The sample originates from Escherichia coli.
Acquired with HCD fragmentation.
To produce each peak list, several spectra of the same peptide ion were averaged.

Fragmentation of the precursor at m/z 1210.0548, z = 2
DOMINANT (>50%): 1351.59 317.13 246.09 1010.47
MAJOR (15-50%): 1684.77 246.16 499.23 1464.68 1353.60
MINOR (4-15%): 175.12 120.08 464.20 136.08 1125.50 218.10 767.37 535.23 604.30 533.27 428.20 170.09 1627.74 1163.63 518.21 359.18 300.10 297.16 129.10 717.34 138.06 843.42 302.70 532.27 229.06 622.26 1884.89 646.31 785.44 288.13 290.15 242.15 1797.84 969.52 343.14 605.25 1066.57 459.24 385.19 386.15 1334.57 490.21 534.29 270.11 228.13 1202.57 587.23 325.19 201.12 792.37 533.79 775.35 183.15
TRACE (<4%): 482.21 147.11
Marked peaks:
175.12 y1 +R
246.16 y2 +A
533.27 y5 +GTE
767.37 y7 +YA
1010.47 y9 +GW
1125.50 y10 +D
1351.59 y12 +PE
1464.68 y13 +I
1627.74 y14 +Y
1684.77 y15 +G
1797.84 y16 +I
1884.89 y17 +S
246.09 b2 +NM
317.13 b3 +A
464.20 b4 +F
535.23 b5 +A
622.26 b6 +S
792.37 b8 +IG
1334.57 y12-17
229.06 b2-17
300.10 b3-17
518.21 b5-17
605.25 b6-17
717.34 b7-18
775.35 b8-17
218.10 a2
201.12 int. SI
290.15 int. AFA
120.08 immonium F
136.08 immonium Y
Ranked matches:
* NMAFASIGYIPEDGWYAGTEAR (99%)
Molecular formula: C109H155N27O34S
Monoisotopic mass: 2418.0950 Da
Explained intensity: 71%
Backbone bonds with an ion: 15 of 21
Residues the ladder does not order: N1-M2, P11-E12, G14-W15, Y16-A17, G18-E20